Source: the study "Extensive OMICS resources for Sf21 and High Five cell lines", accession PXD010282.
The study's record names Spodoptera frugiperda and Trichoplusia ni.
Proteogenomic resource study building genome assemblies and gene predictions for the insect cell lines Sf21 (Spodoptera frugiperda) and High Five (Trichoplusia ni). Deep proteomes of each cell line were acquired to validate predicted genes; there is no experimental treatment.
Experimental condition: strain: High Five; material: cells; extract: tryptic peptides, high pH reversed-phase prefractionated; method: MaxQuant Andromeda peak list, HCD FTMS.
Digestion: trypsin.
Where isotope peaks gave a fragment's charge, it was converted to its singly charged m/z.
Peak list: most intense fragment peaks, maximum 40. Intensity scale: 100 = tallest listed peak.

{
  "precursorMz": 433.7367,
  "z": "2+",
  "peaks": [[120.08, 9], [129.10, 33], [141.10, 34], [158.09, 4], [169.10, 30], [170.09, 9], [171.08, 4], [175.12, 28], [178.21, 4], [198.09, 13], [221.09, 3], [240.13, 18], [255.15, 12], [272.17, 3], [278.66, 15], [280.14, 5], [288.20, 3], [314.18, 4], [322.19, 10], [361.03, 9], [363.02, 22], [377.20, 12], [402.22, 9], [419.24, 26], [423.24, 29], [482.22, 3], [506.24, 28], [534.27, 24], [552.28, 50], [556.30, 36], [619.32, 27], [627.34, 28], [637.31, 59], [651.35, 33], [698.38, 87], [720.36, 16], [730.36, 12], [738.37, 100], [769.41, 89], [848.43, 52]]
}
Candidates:
1) PAAAHMLR, probability 99%
Monoisotopic mass: 865.4592 Da
Error: -0.5 ppm
Matched intensity: 42%
Cleavages seen: 7 of 7
Observed mass: 865.459 Da
Termini: one end was not made by the enzyme
Order not shown by the fragments: none
Peak labels:
| m/z | ion |
|---|---|
| 175.12 | y1 |
| 288.20 | y2 |
| 419.24 | y3 |
| 556.30 | y4 |
| 278.66 | y4++ |
| 627.34 | y5 |
| 314.18 | y5++ |
| 698.38 | y6 |
| 769.41 | y7 |
| 169.10 | b2 |
| 240.13 | b3 |
| 158.09 | y1-NH3 |
| 402.22 | y3-NH3 |
| 141.10 | a2 |
| 280.14 | int. AAH |